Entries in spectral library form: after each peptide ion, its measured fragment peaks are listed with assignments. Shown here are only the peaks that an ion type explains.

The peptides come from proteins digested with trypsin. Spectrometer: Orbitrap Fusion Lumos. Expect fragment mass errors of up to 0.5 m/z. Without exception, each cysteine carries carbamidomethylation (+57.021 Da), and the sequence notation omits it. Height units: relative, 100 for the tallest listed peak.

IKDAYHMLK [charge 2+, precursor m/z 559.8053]
110.10/8% H immonium
129.09/100% y1-H2O+
147.11/10% y1+
225.10/3% b2-NH3+
260.19/7% y2+
357.13/4% b3+
391.16/9% y3+
487.22/22% b8++
503.21/24% y8++
528.31/15% y4+
550.81/3% parent-H2O++
691.27/7% y5+
728.40/3% b6+
762.38/15% y6+
831.46/3% a7+
859.40/14% b7+
860.30/2% b7+ M+1
877.42/58% y7+
Confidence in the match: 99%